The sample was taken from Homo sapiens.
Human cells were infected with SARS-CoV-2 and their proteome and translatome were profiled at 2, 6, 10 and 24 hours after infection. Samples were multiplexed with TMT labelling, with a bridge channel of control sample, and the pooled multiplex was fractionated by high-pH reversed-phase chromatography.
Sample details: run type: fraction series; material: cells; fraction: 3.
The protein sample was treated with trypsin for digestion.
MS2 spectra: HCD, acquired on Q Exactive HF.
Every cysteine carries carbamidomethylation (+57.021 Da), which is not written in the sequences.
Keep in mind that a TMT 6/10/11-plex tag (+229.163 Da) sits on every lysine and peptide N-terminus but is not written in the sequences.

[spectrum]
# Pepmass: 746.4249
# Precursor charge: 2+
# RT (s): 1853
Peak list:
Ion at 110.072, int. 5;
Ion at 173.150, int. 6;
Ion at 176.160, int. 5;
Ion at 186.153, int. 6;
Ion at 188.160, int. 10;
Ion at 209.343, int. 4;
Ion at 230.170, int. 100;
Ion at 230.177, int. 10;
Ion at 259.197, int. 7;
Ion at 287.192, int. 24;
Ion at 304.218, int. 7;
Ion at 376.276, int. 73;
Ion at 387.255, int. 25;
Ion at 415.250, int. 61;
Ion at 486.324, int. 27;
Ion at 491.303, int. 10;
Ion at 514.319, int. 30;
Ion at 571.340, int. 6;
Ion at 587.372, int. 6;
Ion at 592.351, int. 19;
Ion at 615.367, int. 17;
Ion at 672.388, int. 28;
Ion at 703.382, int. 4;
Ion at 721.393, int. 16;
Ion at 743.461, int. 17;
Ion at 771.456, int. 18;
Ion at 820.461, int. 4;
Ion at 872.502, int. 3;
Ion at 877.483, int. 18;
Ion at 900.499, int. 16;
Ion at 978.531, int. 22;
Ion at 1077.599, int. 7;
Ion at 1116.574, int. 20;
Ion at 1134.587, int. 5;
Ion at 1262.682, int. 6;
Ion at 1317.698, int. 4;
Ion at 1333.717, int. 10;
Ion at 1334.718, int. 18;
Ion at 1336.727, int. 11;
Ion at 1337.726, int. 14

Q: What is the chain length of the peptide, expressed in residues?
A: 10 residues.

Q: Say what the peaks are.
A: y1 +K at 376.276 | y2 +D at 491.303 | y3 +T at 592.351 | y4 +E at 721.393 | y5 +V at 820.461 | y6 +G at 877.483 | y7 +T at 978.531 | y8 +V at 1077.599 | b1 +G at 287.192 | b2 +Q at 415.250 | b3 +V at 514.319 | b4 +T at 615.367 | b5 +G at 672.388 | b6 +V at 771.456 | b7 +E at 900.499 | b9 +TD at 1116.574 | y4-H2O at 703.382 | a1 at 259.197 | a2 at 387.255 | a3 at 486.324 | a4 at 587.372 | a6 at 743.461 | a7 at 872.502 | cleaved tag at 230.170

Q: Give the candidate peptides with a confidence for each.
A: GQVTGVETDK (99%)

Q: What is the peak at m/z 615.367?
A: Peak m/z 615.367 -> b4: the first 4 residues (GQVT), charge 1+.

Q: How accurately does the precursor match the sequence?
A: The calculated value is m/z 746.4246, and the resulting error is +0.4 ppm.

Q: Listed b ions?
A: b1, b2, b3, b4, b5, b6, b7 and b9.